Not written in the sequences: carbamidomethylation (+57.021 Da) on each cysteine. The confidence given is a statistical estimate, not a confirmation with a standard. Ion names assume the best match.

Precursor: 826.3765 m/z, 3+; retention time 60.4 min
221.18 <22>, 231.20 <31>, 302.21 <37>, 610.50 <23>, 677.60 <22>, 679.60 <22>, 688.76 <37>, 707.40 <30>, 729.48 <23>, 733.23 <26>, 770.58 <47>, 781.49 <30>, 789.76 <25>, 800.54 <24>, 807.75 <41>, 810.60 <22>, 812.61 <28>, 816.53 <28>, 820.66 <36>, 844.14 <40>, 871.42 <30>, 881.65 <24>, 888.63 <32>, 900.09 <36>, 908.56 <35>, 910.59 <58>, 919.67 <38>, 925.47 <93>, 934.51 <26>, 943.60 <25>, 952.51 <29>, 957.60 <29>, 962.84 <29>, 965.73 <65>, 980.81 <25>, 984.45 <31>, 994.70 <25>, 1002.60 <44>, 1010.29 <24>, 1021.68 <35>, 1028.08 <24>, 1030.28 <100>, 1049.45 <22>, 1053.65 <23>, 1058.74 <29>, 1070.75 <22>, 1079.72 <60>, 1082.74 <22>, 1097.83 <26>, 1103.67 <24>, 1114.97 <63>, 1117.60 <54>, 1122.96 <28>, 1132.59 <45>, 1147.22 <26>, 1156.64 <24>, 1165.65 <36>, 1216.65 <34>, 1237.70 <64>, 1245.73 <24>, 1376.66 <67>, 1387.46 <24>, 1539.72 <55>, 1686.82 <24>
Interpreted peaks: 679.60 y6, 1002.60 y8, 1117.60 y9, 1216.65 y10, 1376.66 y11, 688.76 y11++, 1539.72 y12, 770.58 y12++, 1686.82 y13, 844.14 y13++, 965.73 y15++, 1030.28 y16++, 1079.72 y17++, 1114.97 y18++, 1165.65 y19++, 900.09 b14++, 1070.75 y17-H2O++, 1156.64 y19-H2O++, 302.21 b3-H2O, 729.48 b12-H2O++, 221.18 a2, 820.66 precursor-H2O+++
Peptide matches:
* FTAVEDQFYCVDCYKSFVAK: 99%
Chemical formula: C113H161N25O34S2
Calculated monoisotopic mass: 2476.1079 Da
Intensity explained: 42%
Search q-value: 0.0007
Protein match: Four and a half LIM domains protein 1 (FHL1, A0A6J0V5X6)
Protein positions: 217-236
Neutral mass: 2476.108 Da
Stretches of unproven order: D6-Q7, C13-Y14, K15-K20

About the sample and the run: Taxon: Pogona vitticeps. Protease: trypsin. The experiment used Orbitrap Fusion Lumos as its mass spectrometer. Fragments were measured at unit resolution, so match them within 0.5 m/z.